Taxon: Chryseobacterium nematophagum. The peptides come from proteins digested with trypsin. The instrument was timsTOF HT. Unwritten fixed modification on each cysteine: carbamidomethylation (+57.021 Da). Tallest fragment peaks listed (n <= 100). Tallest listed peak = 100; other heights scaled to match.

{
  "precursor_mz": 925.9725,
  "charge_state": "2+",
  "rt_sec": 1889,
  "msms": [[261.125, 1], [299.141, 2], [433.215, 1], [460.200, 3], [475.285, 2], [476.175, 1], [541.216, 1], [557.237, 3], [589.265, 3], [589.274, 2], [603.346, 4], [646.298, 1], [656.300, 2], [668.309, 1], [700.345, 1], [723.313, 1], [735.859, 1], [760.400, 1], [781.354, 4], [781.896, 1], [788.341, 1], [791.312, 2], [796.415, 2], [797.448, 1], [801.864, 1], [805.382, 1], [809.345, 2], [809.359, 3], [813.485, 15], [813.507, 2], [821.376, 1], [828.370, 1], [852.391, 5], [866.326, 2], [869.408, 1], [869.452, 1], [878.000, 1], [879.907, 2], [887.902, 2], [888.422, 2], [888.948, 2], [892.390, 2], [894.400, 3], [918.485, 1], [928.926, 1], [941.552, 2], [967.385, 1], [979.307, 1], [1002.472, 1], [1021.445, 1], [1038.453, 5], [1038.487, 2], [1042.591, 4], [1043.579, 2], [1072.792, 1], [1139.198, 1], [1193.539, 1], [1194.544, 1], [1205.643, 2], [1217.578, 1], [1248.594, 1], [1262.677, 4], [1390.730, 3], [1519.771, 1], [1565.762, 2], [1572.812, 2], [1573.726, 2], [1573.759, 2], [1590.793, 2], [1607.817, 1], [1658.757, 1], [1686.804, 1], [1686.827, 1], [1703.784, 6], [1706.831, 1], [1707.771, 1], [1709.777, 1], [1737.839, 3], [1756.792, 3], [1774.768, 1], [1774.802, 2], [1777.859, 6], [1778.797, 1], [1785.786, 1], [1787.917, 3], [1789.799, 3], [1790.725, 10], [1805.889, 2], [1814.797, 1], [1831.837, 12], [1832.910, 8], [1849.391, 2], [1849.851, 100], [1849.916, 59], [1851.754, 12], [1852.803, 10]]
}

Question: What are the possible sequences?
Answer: LM(ox)AEQGYTQPIQQTVK (prob. 0.99)

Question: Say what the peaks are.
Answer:
mz,ion
261.125,b2
475.285,y4
589.265,b5
603.346,y5
646.298,b6
760.400,y13^2
781.354,a7
809.345,b7
813.485,y7
892.390,b8-H2O
941.552,y8
1021.445,b9-NH3
1038.453,b9
1042.591,y9
1205.643,y10
1248.594,b11
1262.677,y11
1390.730,y12
1519.771,y13
1572.812,y14-H2O
1573.759,y14-NH3
1590.793,y14
1686.827,b15-H2O
1737.839,y15

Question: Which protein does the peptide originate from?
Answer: 3-hydroxyacyl-CoA dehydrogenase/enoyl-CoA hydratase family protein (D1632_10440, A0A3M7LD80), residues 699 to 714.

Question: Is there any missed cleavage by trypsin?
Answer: It has none.

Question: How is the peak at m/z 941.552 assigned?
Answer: Ion y8 is the peak at m/z 941.552: the last 8 residues (QPIQQTVK), charge 1+.

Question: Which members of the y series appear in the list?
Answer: y4, y5, y7, y8, y9, y10, y11, y12, y13, y14 and y15.